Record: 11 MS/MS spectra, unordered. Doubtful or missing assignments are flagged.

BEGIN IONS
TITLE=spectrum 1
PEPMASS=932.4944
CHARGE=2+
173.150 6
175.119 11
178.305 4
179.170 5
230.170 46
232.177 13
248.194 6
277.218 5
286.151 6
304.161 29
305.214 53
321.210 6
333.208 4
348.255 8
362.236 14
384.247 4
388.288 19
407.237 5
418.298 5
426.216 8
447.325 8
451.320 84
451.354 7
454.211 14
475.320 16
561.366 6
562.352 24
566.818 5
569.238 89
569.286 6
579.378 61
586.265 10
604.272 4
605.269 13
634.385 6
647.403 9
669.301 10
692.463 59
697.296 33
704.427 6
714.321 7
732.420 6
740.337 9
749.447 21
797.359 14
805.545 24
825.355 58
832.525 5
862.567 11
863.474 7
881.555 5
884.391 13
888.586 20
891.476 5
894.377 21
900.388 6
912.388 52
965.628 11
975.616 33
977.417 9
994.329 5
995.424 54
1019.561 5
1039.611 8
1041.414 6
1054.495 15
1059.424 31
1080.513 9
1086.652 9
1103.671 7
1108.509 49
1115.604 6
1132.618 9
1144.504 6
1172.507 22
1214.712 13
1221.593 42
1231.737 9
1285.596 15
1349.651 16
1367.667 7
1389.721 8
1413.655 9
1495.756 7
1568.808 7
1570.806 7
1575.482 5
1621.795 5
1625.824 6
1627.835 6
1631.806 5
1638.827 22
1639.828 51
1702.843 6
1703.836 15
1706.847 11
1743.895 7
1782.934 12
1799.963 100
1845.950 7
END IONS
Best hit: [+304.2071]-C[+45.9877]DQQSM[+15.9949]IIQK[+304.2071] [good, 90%]
Protein: Isoform 5 of Dystonin (Dst, Q91ZU6-5)
Fragment assignments:
y1	451.320
y2	579.378
y3	692.463
y4	805.545
y6	1039.611
b1	454.211
b2	569.238
b3	697.296
b4	825.355
b5	912.388
b6	1059.424
b7	1172.507
b8	1285.596
b9	1413.655
y2-18	561.366
y2-17	562.352
y5-64	888.586
y6-64	975.616
y7-64	1103.671
y8-64	1231.737
b5-18	894.377
b6-64	995.424
b6-18	1041.414
b7-64	1108.509
b8-64	1221.593
b9-64	1349.651
a1	426.216
a3	669.301
a4	797.359
a5	884.391
cleaved tag	305.214

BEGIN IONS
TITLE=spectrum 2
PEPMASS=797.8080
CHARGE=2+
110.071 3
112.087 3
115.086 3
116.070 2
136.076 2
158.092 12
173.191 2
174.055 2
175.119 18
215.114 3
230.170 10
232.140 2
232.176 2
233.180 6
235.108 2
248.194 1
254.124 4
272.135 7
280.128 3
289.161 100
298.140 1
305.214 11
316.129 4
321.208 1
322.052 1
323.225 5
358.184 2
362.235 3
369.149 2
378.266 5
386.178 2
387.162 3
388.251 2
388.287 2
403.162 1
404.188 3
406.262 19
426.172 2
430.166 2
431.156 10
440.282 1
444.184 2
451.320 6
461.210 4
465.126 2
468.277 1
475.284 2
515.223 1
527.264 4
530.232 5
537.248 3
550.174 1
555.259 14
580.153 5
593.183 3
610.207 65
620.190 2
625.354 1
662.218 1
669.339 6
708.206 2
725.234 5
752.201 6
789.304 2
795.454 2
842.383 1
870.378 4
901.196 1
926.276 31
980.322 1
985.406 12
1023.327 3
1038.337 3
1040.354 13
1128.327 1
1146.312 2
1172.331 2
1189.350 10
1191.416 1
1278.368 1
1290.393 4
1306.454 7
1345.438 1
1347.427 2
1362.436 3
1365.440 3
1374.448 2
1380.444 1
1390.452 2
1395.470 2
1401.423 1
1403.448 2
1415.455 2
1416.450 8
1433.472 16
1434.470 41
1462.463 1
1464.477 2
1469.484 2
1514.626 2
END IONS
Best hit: [+304.2071]-TC[+45.9877]PW[+31.9898]DC[+45.9877]GDGGR [tentative, 40%] or something unlisted [tentative, 60%]
Fragment assignments:
y1	175.119
y2	232.140
y3	289.161
y4	404.188
y5	461.210
y6	610.207
y7	725.234
y9	1040.354
y10	1189.350
b1	406.262
b2	555.259
b4	870.378
b5	985.406
b7	1191.416
b8	1306.454
y1-17	158.092
y2-17	215.114
y3-17	272.135
y4-18	386.178
y4-17	387.162
y5-17	444.184
y6-17	593.183
y7-17	708.206
y8-17	926.276
y9-17	1023.327
y10-17	1172.331
b2-18	537.248
a1	378.266
a2	527.264
a4	842.383
int PW[+31.9898]	316.129
int DC[+45.9877]G	322.052
int PW[+31.9898]D	431.156
int C[+45.9877]PW[+31.9898]	465.126
int C[+45.9877]PW[+31.9898]D	580.153
int PW[+31.9898]DC[+45.9877]GD	752.201
imm. R-17	112.087
cleaved tag	305.214

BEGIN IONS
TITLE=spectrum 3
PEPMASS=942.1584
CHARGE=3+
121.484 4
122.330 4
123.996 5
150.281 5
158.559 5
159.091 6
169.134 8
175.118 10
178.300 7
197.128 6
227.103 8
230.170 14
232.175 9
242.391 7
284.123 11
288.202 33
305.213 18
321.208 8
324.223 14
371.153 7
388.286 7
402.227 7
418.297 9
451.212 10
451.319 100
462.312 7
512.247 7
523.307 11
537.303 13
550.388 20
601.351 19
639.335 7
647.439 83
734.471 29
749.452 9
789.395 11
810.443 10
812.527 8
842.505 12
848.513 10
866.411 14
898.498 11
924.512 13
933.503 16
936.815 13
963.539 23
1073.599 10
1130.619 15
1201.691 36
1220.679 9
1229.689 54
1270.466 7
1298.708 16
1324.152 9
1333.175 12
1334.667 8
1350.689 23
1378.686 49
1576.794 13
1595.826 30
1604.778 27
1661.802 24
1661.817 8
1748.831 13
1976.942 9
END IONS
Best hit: [+304.2071]-IRNQQEGVC[+45.9877]PEGSIDNSPVK[+304.2071] [good, 90%]
Protein: Serotransferrin (Tf, Q921I1)
Fragment assignments:
y1	451.319
y2	550.388
y3	647.439
y3^2	324.223
y4	734.471
y5	848.513
y6	963.539
y9	1220.679
b1	418.297
b6	1073.599
b6^2	537.303
b7	1130.619
b8	1229.689
b9	1378.686
b11	1604.778
b12	1661.802
b13	1748.831
b15	1976.942
b13-17^2	866.411
a8	1201.691
a9	1350.689
a11	1576.794
int PV-28	169.134
int PV	197.128
int PE	227.103
int PEG	284.123
int PEGS	371.153
cleaved tag	305.213

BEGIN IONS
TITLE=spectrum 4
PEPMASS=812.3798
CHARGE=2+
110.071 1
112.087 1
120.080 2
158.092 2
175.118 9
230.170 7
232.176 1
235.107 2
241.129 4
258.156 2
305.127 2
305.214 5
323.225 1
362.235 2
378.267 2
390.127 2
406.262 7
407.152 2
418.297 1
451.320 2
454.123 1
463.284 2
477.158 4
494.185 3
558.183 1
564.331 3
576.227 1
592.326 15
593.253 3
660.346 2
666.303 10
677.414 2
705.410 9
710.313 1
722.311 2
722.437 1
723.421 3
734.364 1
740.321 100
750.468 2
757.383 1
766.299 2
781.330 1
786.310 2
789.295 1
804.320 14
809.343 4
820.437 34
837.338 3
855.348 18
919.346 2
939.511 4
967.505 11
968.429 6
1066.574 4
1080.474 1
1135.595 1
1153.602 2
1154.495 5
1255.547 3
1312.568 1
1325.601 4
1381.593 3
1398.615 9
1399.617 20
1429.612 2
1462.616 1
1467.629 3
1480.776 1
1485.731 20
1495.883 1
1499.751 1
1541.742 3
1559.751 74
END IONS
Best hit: [+304.2071]-TGELN[+0.9840]FVSC[+45.9877]M[+15.9949]R [good, 90%]
Fragment assignments:
y1	175.118
y4	558.183
y6	804.320
y7	919.346
b1	406.262
b2	463.284
b3	592.326
b4	705.410
b5	820.437
b6	967.505
b7	1066.574
b8	1153.602
y1-17	158.092
y2-64	258.156
y2-17	305.127
y3-64	407.152
y3-17	454.123
y4-64	494.185
y5-64	593.253
y6-64	740.321
y6-18	786.310
y7-64	855.348
y8-64	968.429
y10-64	1154.495
b8-18	1135.595
a1	378.267
a3	564.331
a4	677.414
a6	939.511
imm. R-17	112.087
imm. F	120.080
cleaved tag	305.214

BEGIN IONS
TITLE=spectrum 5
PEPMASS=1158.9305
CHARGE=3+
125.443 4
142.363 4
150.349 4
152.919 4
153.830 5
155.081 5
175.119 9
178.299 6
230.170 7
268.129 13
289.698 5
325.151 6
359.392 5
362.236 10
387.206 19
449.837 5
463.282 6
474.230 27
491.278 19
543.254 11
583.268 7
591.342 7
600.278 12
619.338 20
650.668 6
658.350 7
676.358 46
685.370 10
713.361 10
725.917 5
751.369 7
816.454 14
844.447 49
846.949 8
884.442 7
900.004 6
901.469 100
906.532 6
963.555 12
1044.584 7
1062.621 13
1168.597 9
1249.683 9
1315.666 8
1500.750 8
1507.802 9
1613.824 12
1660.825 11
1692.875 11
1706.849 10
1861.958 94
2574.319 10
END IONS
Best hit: (tmtpro)-GEQGPAGPP(ox)GFQGLP(ox)GPSGTTGEVGK(tmtpro)P(ox)GER [fair, 70%] or something unlisted [speculative, 30%]
Fragment assignments:
y1	175.119
y4	474.230
y5	906.532
y6	963.555
y7	1062.621
y12	1507.802
y16	1861.958
y23	2574.319
b1	362.236
b2	491.278
b3	619.338
b4	676.358
b6	844.447
b7	901.469
b10	1168.597
b11	1315.666
b13	1500.750
b14	1613.824
b4-18	658.350
b7-17	884.442
a2	463.282
a3	591.342
a6	816.454
int GP	155.081
int GPP(ox)	268.129
int GPP(ox)G	325.151
int PP(ox)GFQ	543.254
int PP(ox)GFQG	600.278

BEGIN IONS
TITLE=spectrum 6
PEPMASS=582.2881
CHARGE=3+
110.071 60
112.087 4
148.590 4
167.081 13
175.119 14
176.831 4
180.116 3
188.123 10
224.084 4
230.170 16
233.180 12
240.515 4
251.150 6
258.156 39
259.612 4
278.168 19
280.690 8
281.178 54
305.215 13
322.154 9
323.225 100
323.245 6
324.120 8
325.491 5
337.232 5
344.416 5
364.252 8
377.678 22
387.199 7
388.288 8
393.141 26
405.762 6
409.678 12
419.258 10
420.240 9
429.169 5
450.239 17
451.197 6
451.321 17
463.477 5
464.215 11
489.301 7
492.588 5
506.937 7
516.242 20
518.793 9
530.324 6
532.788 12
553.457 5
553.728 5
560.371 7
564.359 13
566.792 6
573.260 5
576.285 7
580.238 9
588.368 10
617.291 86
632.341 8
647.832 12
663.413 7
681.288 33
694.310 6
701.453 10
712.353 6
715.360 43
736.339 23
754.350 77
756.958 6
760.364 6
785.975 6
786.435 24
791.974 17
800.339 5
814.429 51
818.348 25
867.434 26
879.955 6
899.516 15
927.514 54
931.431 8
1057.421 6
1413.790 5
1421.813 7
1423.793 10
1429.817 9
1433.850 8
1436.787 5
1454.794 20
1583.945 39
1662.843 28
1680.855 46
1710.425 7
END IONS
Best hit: (tmtpro)-Q(-nh3)DPSVLHTEEM(ox)R [fair, 70%] or something unlisted [speculative, 30%]
Fragment assignments:
y1	175.119
y2	322.154
y3	451.197
y4	580.238
y5	681.288
y6	818.348
y6^2	409.678
y7	931.431
b4	715.360
b5	814.429
b6	927.514
b7^2	532.788
b9^2	647.832
b10^2	712.353
y2-64	258.156
y3-64	387.199
y4-64	516.242
y5-64	617.291
y6-64	754.350
y6-18	800.339
y6-64^2	377.678
y7-64	867.434
a5	786.435
a6	899.516
parent-18^3	576.285
imm. H	110.071
imm. R-17	112.087
cleaved tag	305.215

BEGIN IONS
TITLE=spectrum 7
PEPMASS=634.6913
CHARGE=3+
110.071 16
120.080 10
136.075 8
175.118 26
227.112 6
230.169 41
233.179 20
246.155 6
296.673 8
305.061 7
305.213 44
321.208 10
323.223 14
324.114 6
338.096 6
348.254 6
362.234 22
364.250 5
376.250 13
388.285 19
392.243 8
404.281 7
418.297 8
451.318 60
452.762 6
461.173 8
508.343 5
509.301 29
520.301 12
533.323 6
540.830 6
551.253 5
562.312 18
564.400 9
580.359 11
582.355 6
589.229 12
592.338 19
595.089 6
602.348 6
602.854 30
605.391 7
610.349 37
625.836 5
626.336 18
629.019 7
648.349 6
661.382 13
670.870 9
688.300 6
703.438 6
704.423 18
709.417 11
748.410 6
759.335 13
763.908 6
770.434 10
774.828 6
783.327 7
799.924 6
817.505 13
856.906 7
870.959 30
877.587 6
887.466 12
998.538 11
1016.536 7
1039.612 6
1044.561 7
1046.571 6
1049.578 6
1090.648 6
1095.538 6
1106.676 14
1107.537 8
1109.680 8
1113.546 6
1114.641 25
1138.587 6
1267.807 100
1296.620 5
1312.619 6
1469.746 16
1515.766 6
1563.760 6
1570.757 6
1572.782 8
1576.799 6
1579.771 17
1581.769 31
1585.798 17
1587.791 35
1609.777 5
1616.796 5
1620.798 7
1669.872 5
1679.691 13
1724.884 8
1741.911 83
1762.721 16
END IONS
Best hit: (tmtpro)-AGEVSREVW(kyn)EK(tmtpro) [tentative, 40%] or something unlisted [tentative, 60%]
Fragment assignments:
y1	451.318
y2	580.359
y3	770.434
y5	998.538
y8^2	670.870
y10^2	763.908
b1	376.250
b3	562.312
b4	661.382
b5	748.410
b6^2	452.762
b7-17	1016.536
a1	348.254
parent-17^3	629.019
cleaved tag	305.213

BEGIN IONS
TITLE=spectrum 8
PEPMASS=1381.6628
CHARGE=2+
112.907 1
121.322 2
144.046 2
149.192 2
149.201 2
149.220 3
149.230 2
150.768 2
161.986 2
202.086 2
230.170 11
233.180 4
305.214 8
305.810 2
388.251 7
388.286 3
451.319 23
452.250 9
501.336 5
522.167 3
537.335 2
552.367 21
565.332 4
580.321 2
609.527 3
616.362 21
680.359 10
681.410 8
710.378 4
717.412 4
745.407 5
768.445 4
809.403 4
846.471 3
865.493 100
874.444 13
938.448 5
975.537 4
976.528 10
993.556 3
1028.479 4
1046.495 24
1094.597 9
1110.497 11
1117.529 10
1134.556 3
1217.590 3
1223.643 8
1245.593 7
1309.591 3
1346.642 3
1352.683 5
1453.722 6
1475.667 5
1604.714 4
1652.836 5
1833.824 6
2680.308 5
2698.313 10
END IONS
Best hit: (tmtpro)-M(ox)LDEEGDAQTEETQPSETK(tmtpro) [firm, 99%]
Molecular formula: C101[13C]14H186N24[15N]4O47S; Error: +0.5 ppm; Bonds covered: 16 of 18; Protein: Eukaryotic translation initiation factor 2 subunit 2 (Eif2s2, Q99L45)
Fragment assignments:
y1	451.319
y2	552.367
y3	681.410
y4	768.445
y5	865.493
y6	993.556
y7	1094.597
y8	1223.643
y9	1352.683
y10	1453.722
y12	1652.836
b1	452.250
b2	565.332
b3	680.359
b4	809.403
b5	938.448
b7	1110.497
b9	1309.591
y6-18	975.537
y6-17	976.528
b2-64	501.336
b3-64	616.362
b4-64	745.407
b5-64	874.444
b7-64	1046.495
b8-64	1117.529
b9-64	1245.593
b10-64	1346.642
b12-64	1604.714
b14-64	1833.824
a2	537.335
cleaved tag	305.214

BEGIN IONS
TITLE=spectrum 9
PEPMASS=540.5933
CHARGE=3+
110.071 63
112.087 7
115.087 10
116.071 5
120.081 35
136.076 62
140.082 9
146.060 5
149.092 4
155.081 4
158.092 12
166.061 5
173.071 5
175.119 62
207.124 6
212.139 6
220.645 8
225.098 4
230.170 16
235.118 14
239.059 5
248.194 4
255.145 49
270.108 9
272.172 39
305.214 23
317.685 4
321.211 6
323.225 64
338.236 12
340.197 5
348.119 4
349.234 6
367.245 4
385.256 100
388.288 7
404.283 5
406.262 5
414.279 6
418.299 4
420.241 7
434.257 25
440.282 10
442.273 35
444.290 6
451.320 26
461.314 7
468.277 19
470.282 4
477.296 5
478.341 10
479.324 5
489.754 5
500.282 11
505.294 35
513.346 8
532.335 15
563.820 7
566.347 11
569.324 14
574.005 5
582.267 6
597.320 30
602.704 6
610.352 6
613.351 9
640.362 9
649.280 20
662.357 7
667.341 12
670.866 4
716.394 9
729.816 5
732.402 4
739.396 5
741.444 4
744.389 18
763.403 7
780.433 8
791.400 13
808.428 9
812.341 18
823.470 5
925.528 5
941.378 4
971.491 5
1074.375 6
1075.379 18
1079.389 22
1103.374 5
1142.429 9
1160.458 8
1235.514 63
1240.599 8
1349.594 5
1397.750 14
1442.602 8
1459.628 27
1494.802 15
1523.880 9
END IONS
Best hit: [+304.2071]-RW[+31.9898]EYC[+45.9877]DIPR [tentative, 40%] or something unlisted [tentative, 60%]
Fragment assignments:
y1	175.119
y2	272.172
y3	385.256
y4	500.282
y5	649.280
y6	812.341
y7	941.378
b1	461.314
b2^2	340.197
b3	808.428
b4	971.491
b6	1235.514
y1-17	158.092
y2-17	255.145
y3-18	367.245
y8-17	1142.429
b2-17	662.357
b3-17	791.400
a3	780.433
imm. R-17	112.087
imm. Y	136.076
cleaved tag	305.214

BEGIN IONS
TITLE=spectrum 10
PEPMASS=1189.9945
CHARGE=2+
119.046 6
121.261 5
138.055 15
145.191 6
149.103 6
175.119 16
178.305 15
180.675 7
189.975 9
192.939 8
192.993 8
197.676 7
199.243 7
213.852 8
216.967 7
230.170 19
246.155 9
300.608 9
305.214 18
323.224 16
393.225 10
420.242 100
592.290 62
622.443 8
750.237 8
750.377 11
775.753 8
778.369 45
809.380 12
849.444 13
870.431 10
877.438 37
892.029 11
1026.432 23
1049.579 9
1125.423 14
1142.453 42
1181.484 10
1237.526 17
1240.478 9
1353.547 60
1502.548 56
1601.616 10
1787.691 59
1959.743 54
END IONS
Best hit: [+304.2071]-N[+0.9840]GDWVC[+45.9877]PNPSC[+45.9877]GNMNFAR [good, 90%]
Protein: TAF15 RNA polymerase II, TATA box binding protein (TBP)-associated factor (Taf15, Q8BQ46)
Fragment assignments:
y1	175.119
y2	246.155
y3	393.225
y7	809.380
y10	1142.453
y12	1353.547
y13	1502.548
y14	1601.616
y15	1787.691
y17	1959.743
b1	420.242
b3	592.290
b4	778.369
b5	877.438
b6	1026.432
b8	1237.526
y10-17	1125.423
a4	750.377
a5	849.444
parent-17^2	1181.484
cleaved tag	305.214

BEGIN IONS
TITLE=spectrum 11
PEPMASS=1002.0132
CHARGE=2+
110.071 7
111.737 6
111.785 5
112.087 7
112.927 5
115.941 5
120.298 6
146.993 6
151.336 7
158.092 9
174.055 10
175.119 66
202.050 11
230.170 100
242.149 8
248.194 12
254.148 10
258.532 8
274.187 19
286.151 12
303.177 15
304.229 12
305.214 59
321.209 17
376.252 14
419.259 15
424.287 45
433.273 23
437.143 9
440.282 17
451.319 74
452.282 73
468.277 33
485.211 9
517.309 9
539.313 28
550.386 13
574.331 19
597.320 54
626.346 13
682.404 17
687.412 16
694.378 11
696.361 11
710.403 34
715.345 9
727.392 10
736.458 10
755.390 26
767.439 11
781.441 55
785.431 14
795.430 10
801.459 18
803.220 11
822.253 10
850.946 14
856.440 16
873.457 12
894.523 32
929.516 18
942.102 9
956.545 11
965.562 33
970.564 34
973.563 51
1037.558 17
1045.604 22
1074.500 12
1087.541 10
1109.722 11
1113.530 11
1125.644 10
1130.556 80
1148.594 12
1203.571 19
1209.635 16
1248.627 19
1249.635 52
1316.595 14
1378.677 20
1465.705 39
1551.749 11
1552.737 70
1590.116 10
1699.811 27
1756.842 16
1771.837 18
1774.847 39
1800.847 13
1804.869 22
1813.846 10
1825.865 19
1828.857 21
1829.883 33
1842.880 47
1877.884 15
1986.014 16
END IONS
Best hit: (tmtpro)-FSSETW(diox)QNLGTLQR [good, 90%]
Molecular formula: C81[13C]7H136N22[15N]2O29; Error: +1.9 ppm; Bonds covered: 12 of 13; Protein: Putative protein-lysine deacylase ABHD14B (Abhd14b, Q8VCR7)
Fragment assignments:
y1	175.119
y2	303.177
y4	517.309
y5	574.331
y6	687.412
y7	801.459
y8	929.516
y10	1248.627
y13	1551.749
b1	452.282
b2	539.313
b3	626.346
b4	755.390
b5	856.440
b6	1074.500
b8	1316.595
y1-17	158.092
y2-17	286.151
y9-17	1130.556
a1	424.287
a4	727.392
imm. R-17	112.087
cleaved tag	305.214

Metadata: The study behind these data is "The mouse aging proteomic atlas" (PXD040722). Taxon: Mus musculus. The peptides come from proteins digested with trypsin. These spectra were measured on Orbitrap Fusion Lumos.